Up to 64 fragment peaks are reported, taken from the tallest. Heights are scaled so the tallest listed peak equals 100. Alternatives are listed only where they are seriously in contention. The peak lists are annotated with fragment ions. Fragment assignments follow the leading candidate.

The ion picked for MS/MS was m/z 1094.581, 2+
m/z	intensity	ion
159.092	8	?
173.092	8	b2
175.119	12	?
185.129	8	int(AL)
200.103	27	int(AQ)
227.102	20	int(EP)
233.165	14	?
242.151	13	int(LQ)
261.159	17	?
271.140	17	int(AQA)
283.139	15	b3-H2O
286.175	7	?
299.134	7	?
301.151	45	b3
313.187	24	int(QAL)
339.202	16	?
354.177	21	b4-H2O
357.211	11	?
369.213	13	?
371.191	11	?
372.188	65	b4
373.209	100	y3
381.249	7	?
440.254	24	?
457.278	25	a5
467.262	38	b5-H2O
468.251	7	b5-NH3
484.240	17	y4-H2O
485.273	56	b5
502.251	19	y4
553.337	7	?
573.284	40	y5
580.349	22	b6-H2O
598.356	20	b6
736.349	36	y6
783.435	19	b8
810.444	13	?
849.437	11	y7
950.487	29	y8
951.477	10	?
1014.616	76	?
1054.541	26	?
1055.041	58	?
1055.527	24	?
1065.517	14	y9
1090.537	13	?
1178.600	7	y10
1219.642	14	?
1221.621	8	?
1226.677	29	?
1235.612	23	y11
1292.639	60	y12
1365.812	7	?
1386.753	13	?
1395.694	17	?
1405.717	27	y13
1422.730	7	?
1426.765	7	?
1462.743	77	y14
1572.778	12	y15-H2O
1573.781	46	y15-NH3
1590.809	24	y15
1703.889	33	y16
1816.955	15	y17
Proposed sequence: TAQALLQGLGGLDTLYAEPEK, near certain, 99%
Chemical formula: C97H158N24O33
Calculated monoisotopic mass: 2187.1423 Da
Explained intensity: 69%
Bonds covered: 17 of 20
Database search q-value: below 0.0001
Measured neutral mass: 2187.147 Da

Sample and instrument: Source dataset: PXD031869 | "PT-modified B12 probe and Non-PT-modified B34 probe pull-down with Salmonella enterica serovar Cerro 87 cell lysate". The specimen is from Salmonella enterica subsp. enterica serovar Cerro. Protease: trypsin. The instrument used was Q Exactive.